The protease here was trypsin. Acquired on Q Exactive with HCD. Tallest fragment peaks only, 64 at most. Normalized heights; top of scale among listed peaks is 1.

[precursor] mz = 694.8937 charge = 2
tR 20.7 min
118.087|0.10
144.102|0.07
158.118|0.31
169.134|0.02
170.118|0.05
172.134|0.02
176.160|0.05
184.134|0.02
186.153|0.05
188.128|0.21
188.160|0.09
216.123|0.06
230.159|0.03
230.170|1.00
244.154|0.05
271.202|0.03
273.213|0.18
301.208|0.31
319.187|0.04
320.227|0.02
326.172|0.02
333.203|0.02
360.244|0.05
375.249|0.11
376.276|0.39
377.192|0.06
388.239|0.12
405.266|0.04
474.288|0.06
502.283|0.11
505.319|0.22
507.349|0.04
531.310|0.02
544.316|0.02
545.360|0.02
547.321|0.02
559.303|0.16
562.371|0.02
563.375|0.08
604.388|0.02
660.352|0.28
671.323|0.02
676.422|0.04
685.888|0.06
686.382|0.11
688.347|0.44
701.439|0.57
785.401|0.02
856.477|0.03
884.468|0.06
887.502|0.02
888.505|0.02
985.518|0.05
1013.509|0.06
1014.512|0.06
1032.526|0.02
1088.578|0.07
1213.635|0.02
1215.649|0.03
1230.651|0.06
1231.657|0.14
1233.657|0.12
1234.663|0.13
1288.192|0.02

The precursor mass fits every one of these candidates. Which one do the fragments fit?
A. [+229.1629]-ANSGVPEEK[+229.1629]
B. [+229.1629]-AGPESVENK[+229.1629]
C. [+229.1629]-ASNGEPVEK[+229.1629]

Answer: C
The b and y ion matches total 9 for A, 4 for B and 14 for C.

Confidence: 99%
Peak assignments: 230.170 = tag ion; 701.439 = y4; 688.347 = b5; 376.276 = y1; 301.208 = b1; 660.352 = a5; 505.319 = y2; 273.213 = a1; 559.303 = b4; 388.239 = b2; 502.283 = b3; 686.382 = p-NH3^2+; 1088.578 = y8; 1014.512 = b8 isotope; 685.888 = p-H2O^2+; 474.288 = a3; 884.468 = b7; 1013.509 = b8; 985.518 = a8; 360.244 = a2; 856.477 = a7; 785.401 = b6; 671.323 = b5-NH3; 326.172 = internal EPV; 888.505 = y6 isotope; 887.502 = y6; 604.388 = y3; 531.310 = a4